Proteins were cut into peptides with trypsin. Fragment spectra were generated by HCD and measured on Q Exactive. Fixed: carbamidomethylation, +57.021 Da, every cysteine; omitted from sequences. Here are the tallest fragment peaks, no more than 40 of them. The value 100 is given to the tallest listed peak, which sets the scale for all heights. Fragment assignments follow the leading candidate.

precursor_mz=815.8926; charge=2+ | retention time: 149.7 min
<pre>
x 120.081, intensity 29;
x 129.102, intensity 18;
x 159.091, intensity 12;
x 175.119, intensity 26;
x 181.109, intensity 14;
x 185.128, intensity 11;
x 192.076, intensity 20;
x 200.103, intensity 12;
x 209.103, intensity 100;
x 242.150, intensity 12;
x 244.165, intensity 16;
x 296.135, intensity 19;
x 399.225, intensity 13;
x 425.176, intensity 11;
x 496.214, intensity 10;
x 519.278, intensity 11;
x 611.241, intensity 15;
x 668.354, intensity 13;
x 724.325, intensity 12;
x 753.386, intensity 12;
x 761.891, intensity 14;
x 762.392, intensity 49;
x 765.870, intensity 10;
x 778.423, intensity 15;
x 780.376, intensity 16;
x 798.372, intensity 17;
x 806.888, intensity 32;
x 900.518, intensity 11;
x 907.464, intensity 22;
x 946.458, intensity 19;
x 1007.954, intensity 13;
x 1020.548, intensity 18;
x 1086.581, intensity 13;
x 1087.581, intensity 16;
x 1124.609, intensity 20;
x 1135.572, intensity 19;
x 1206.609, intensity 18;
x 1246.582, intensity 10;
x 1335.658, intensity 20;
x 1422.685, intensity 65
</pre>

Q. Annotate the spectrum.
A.
- y1 +R, 175.119
- y7, 778.423
- y8 +E, 907.464
- y9 +I, 1020.548
- y10 +D, 1135.572
- y11 +A, 1206.609
- y12 +E, 1335.658
- y13 +S, 1422.685
- y14(2+) +H, 780.376
- b2 +AH, 209.103
- b3 +S, 296.135
- b4 +E, 425.176
- b5 +A, 496.214
- b6 +D, 611.241
- b7 +I, 724.325
- a2, 181.109
- parent-18(2+), 806.888
- imm(F), 120.081

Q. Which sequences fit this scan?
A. AHSEADIEATVNAFR
Assignment confidence: 0.99

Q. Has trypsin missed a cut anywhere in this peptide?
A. Count: 0.

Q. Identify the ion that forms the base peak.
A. Ion b2 is the peak at m/z 209.103: the first 2 residues (AH), charge 1+.

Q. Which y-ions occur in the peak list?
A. y1, y7, y8, y9, y10, y11, y12, y13 and y14.